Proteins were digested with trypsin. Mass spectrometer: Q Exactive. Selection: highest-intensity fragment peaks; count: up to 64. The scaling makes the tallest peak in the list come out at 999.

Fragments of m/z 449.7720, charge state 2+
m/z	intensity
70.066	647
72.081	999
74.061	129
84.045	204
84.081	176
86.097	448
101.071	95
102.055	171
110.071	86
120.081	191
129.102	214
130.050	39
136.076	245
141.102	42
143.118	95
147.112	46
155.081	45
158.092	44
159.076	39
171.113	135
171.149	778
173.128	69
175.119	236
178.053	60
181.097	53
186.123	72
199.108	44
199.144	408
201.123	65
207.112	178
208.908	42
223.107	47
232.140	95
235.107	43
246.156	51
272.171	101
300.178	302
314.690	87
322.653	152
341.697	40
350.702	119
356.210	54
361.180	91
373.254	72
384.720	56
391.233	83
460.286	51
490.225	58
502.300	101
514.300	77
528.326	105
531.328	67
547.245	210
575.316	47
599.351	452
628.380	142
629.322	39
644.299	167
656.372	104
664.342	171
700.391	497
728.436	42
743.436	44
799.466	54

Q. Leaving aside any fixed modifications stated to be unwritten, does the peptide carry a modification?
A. No modification to report.

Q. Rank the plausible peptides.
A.
1) VVTPEVVR (99%)

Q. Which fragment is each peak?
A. immonium P 70.066 | immonium V 72.081 | immonium T 74.061 | immonium E-H2O 84.045 | immonium E 102.055 | y1-NH3 158.092 | internal TP-CO 171.113 | a2 171.149 | internal VT-CO 173.128 | y1 175.119 | internal TP-H2O 181.097 | internal TP 199.108 | b2 199.144 | internal VT 201.123 | y5^2+ 300.178 | y6-H2O^2+ 341.697 | y6^2+ 350.702 | y3 373.254 | y7-H2O^2+ 391.233 | y4 502.300 | y5 599.351 | y6 700.391 | y7 799.466

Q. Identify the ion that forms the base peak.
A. m/z 72.081 represents immonium V, namely the immonium ion of valine.

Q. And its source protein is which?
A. Carnitine O-acetyltransferase (RAM_35440, A0A9R0P3K1), residues 427 to 434.

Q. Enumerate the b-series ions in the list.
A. b2.